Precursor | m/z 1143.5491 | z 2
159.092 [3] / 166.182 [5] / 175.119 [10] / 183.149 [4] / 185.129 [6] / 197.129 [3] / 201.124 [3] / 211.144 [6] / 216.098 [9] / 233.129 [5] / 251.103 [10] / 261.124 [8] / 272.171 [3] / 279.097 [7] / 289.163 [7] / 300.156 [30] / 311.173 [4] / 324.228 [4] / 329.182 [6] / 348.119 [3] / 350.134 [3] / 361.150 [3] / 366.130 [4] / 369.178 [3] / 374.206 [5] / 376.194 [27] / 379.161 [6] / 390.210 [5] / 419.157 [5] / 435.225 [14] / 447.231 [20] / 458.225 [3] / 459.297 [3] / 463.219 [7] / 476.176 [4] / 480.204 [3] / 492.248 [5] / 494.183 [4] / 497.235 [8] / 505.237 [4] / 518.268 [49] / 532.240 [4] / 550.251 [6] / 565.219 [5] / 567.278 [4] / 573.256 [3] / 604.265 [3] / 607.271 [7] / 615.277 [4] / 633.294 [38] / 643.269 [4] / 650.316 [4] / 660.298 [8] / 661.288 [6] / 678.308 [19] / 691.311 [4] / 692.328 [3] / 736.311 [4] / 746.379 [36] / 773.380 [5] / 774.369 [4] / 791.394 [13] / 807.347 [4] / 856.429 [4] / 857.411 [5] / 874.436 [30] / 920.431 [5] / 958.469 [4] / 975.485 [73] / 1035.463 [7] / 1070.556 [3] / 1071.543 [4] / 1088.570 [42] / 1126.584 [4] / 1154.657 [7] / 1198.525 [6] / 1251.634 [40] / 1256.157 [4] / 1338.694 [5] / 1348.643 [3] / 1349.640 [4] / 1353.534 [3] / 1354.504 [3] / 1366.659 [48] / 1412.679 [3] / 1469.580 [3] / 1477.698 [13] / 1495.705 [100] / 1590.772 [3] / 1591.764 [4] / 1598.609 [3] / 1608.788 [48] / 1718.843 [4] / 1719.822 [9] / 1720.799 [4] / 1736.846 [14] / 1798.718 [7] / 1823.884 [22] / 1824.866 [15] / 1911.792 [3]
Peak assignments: none made
Suggested sequence: no reliable match
Neutral mass: 2285.084 Da

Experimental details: The specimen is from Maribacter sp. MAR_2009_72. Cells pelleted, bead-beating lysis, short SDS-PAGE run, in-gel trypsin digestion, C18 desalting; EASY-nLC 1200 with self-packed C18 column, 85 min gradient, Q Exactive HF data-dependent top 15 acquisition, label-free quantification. Experimental condition: strain: MAR_2009_72 (DSM 29384); material: cells; medium: HaHa_100V with 0.3 g/L casamino acids; treatment: galactose; dose: 2 g/L; time: harvest at OD600 0.25. The peptides result from digestion with trypsin. The measurements used Q Exactive HF as the mass spectrometer and HCD for fragmentation.